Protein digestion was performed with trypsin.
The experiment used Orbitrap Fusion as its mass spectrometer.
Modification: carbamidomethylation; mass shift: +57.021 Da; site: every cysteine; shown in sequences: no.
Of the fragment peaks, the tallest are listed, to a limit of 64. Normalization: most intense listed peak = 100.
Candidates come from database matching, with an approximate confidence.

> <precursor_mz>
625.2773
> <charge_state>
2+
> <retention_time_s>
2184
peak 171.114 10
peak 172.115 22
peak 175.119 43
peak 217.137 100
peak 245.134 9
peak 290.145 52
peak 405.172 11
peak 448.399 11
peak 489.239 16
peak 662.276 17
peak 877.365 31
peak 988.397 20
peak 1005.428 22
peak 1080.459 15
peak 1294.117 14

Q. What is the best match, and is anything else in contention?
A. MIQNTGAEDDR
Confidence: confident

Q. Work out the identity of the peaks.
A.
  175.119 y1
  290.145 y2
  405.172 y3
  662.276 y6
  877.365 y8
  1005.428 y9
  245.134 b2
  988.397 y9-NH3
  217.137 a2